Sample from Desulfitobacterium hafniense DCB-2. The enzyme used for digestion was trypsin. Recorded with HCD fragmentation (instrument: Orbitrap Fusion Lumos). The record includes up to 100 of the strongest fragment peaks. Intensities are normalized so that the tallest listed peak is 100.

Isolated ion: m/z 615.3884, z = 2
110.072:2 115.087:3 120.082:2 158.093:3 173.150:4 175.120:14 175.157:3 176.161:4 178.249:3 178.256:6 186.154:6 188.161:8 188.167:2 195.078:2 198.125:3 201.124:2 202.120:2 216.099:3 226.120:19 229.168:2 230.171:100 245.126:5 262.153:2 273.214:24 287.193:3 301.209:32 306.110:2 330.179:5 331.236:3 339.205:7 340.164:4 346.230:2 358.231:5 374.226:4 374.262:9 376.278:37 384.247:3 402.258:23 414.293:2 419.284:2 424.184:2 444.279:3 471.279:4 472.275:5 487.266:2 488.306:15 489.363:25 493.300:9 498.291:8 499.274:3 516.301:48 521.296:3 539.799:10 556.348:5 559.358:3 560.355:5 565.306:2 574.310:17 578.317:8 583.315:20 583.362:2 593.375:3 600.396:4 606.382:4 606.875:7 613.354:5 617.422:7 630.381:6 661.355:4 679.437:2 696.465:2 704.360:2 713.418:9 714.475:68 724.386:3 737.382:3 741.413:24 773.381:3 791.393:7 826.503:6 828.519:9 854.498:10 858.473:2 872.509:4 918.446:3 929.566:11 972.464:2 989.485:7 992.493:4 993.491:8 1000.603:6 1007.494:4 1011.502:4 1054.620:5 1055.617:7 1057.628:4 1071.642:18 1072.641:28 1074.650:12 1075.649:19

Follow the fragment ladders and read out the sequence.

The precursor sits at m/z 615.3884 with charge 2+, so the neutral mass is 1228.762 Da.

y series, read from the C-terminus, starting from water plus a proton (19.018):
y1 376.278: +357.260 = K(+229.16)
y2 489.363: +113.085 = L/I
y3 617.422: +128.059 = Q
y4 714.475: +97.053 = P
y5 828.519: +114.044 = N
y6 929.566: +101.047 = T
Interval from the last y ion to the full peptide (MH+): 300.20 = A with the terminal +229.16

b ions in order from the N-terminus, measured from a proton (1.007):
b1 301.209: +300.202 = A with the terminal +229.16
b2 402.258: +101.049 = T
b3 516.301: +114.043 = N
b4 613.354: +97.053 = P
b5 741.413: +128.059 = Q
b6 854.498: +113.085 = L/I
The gap from the last b ion to the whole peptide (MH+, less water) is 357.26, which corresponds to K(+229.16)

The assignment is (tmt)-ATNPQIK(tmt), and calculation gives its mass as 1228.755 Da. Caveat: nothing in these steps tells L from I.

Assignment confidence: 0.99
Fragment annotation: {"int. PQ-CO": 198.13, "int. TN": 216.10, "int. PQ": 226.12, "cleaved tag": 230.17, "a1": 273.21, "b1": 301.21, "int. PQI": 339.21, "int. NPQ": 340.16, "a2": 374.26, "y1": 376.28, "b2-H2O": 384.25, "b2": 402.26, "a3": 488.31, "y2": 489.36, "b3-H2O": 498.29, "b3-NH3": 499.27, "b3": 516.30, "y3-NH3": 600.40, "parent-H2O²⁺": 606.38, "parent-NH3²⁺": 606.88, "b4": 613.35, "y3": 617.42, "y4-H2O": 696.47, "a5": 713.42, "y4": 714.48, "b5-NH3": 724.39, "b5": 741.41, "a6": 826.50, "y5": 828.52, "b6": 854.50, "y6": 929.57}